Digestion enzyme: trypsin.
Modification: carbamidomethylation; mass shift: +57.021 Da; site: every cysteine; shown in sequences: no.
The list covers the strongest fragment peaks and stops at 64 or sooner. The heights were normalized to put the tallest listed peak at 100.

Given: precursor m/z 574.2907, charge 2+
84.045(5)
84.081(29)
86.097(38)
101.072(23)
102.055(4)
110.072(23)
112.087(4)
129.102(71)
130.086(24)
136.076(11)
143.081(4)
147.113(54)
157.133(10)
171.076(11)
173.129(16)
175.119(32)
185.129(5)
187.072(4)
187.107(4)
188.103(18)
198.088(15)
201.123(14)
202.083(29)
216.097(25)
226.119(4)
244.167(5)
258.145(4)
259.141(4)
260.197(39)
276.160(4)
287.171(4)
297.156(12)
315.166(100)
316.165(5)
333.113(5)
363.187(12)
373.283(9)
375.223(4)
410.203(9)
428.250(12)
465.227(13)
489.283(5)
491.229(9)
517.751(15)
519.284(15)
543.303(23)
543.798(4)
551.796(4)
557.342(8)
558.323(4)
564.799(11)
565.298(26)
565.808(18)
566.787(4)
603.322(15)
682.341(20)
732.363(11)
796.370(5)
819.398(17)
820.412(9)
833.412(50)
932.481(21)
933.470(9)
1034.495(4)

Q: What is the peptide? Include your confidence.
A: LSQHYGVSEK
Assignment confidence: 0.99
Other possibilities: none

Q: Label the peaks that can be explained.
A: 129.102 y1-H2O+, 147.113 y1+, 86.097 imm. L/I, 84.081 imm. K-NH3, 130.086 y1-NH3+, 110.072 imm. H, 101.072 imm. Q, 682.341 y6+, 819.398 y7+, 173.129 a2+, 517.751 y9++, 201.123 b2+, 465.227 y8-H2O++, 363.187 y3+, 136.076 imm. Y, 410.203 y7++, 84.045 imm. E-H2O, 258.145 y2-H2O+, 1034.495 y9+, 102.055 imm. E

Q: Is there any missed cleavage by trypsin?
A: The peptide contains none.

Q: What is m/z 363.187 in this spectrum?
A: That's y3+ at m/z 363.187, in other words the last 3 residues (SEK), charge 1+.

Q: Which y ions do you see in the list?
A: y1, y3, y6, y7 and y9.

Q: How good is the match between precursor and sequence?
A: The computed m/z is 574.2907; the error is therefore -0.1 ppm.